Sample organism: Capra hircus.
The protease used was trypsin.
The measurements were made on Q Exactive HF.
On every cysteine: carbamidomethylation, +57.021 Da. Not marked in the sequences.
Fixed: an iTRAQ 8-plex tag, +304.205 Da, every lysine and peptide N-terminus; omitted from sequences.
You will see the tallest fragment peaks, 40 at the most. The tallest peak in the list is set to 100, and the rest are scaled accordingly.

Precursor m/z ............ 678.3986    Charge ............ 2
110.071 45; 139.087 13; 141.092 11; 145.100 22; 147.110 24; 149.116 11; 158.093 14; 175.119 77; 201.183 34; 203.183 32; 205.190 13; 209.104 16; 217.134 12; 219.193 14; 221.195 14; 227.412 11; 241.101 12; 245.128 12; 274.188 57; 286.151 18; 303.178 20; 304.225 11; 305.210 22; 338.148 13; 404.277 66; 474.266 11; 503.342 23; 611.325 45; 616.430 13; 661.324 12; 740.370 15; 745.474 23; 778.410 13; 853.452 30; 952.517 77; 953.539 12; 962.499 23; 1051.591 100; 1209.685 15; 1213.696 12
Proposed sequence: VVLEHAEVR
Reliability: secure
Theoretical neutral mass: 1354.7876 Da
Mass error: -3.6 ppm
Explained intensity: 53%
Bonds covered: 7 of 8
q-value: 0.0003
Observed mass: 1354.783 Da
Stretches of unproven order: A6-E7
Marked peaks:
110.071 45 [imm. H]; 139.087 13 [n/a]; 141.092 11 [n/a]; 145.100 22 [n/a]; 147.110 24 [n/a]; 149.116 11 [n/a]; 158.093 14 [y1-NH3+]; 175.119 77 [y1+]; 201.183 34 [n/a]; 203.183 32 [n/a]; 205.190 13 [n/a]; 209.104 16 [int(HA)]; 217.134 12 [n/a]; 219.193 14 [n/a]; 221.195 14 [n/a]; 227.412 11 [n/a]; 241.101 12 [n/a]; 245.128 12 [n/a]; 274.188 57 [y2+]; 286.151 18 [n/a]; 303.178 20 [n/a]; 304.225 11 [n/a]; 305.210 22 [intact tag]; 338.148 13 [n/a]; 404.277 66 [b1+]; 474.266 11 [y4+]; 503.342 23 [b2+]; 611.325 45 [y5+]; 616.430 13 [b3+]; 661.324 12 [n/a]; 740.370 15 [y6+]; 745.474 23 [b4+]; 778.410 13 [n/a]; 853.452 30 [y7+]; 952.517 77 [y8+]; 953.539 12 [n/a]; 962.499 23 [n/a]; 1051.591 100 [n/a]; 1209.685 15 [n/a]; 1213.696 12 [n/a]